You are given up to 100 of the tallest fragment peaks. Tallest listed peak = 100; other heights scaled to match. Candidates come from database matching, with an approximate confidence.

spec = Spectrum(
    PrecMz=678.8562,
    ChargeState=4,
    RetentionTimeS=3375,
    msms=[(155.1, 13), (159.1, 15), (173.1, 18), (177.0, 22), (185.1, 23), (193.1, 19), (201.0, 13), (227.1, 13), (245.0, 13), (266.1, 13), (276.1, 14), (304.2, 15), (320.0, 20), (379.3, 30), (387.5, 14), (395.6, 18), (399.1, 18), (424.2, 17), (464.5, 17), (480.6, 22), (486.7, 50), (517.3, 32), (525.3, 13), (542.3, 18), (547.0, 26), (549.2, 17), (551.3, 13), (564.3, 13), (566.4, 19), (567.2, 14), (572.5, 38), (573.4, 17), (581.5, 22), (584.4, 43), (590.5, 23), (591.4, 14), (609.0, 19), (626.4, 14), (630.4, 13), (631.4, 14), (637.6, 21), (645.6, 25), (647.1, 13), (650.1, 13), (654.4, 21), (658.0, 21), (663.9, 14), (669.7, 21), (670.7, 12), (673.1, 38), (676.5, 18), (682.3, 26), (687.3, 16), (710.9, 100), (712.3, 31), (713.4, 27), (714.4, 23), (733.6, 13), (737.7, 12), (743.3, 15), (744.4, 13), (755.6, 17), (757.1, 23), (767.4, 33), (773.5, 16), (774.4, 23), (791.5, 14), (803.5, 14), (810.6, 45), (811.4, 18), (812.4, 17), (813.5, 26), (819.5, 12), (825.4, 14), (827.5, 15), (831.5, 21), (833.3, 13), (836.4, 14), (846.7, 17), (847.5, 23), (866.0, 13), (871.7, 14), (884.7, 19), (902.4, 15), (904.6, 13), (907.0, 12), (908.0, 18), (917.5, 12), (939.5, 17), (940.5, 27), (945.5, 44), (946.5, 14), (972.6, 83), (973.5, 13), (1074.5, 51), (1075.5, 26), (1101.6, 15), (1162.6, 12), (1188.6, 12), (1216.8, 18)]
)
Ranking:
- VLR(+10.01)PPGGGSNFSLGFDEPTEQPVR(+10.01)K(+8.01) (near certain)
Modified residues: a heavy SILAC label on R3, a heavy SILAC label on R24 and a heavy SILAC label on K25 | Formula: C101[13C]18H186N24[15N]10O37 | Error: -2.5 ppm | Matched intensity: 40% | Cleavages seen: 15 of 24 | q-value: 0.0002 | Taxon: Homo sapiens
Peak assignments:
ion	m/z
y1	155.1
y4	517.3
y5	645.6
y6	774.4
y8	972.6
y8 2+	486.7
y9	1101.6
y10	1216.8
y12 2+	710.9
y13 2+	767.4
y14 2+	810.6
y15 2+	884.7
b3	379.3
b6	630.4
b7	687.3
b9	831.5
b10	945.5
b11 2+	547.0
b12 2+	590.5
b13 2+	647.1
y2-NH3	304.2
b9-H2O	813.5
b11-H2O	1074.5
a2	185.1
a9	803.5
a10	917.5
b10 M+1	946.5
y8 M+1	973.5
b11-H2O M+1	1075.5

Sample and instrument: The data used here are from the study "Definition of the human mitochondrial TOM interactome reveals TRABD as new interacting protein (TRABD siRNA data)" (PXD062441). Organism of origin: Homo sapiens. Sample conditions: strain: HEK293 Flp-In T-REx; material: whole cell lysate; medium: SILAC DMEM high glucose with 10% dialyzed FBS; time: 72 h after siRNA transfection; silac mix: TRABD siRNA versus non-targeting siRNA. Proteolytic enzyme: trypsin. Spectra were recorded on Orbitrap Ascend using HCD fragmentation. The fragment scans are low resolution (about ±0.5 m/z).